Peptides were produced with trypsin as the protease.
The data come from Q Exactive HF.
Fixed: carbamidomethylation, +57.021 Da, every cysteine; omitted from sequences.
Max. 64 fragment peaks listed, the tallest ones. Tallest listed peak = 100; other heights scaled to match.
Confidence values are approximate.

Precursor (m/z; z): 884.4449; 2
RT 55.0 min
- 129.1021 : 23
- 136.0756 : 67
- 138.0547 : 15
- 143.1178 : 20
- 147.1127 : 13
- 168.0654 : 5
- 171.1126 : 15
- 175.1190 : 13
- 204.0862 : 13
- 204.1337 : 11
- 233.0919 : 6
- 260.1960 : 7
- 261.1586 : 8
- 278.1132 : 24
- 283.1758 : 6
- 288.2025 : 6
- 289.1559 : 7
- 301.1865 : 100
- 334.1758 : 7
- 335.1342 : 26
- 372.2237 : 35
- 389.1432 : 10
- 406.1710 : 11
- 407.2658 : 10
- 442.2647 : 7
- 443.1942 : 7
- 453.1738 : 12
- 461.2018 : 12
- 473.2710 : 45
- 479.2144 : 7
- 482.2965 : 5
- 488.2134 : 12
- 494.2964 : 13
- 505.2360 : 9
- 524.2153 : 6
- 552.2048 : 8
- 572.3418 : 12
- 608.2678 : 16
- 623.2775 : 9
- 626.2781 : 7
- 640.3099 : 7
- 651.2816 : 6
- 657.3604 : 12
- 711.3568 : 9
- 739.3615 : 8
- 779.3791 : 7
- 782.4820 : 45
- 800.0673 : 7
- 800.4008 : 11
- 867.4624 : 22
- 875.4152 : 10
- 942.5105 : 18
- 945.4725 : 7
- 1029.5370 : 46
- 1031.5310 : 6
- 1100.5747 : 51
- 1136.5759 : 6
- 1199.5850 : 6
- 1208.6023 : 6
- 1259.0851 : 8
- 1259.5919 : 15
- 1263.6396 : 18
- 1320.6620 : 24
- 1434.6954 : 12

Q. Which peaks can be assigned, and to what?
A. y1 147.1127; y2 204.1337; y3 301.1865; y4 372.2237; y5 473.2710; y6 572.3418; y8 782.4820; y9 942.5105; y10 1029.5370; y11 1100.5747; y12 1263.6396; y13 1320.6620; y14 1434.6954; b2 171.1126; b3 334.1758; b5 505.2360; y1-H2O 129.1021; y3-H2O 283.1758; b5-NH3 488.2134; b6-NH3 651.2816; a2 143.1178; int(YN) 278.1132; int(YNG) 335.1342; int(NGYA) 406.1710; int(PLVTA) 482.2965; immonium Y 136.0756

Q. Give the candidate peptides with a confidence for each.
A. AVYNGYASCPLVTAPGK
Certainty: 0.99
Alternative assignments: none close

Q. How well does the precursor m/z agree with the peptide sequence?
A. The m/z calculates to 884.4404, so the error is +5.1 ppm.

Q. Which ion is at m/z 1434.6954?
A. The signal at m/z 1434.6954 corresponds to y14, namely the last 14 residues (NGYASCPLVTAPGK), charge 1+.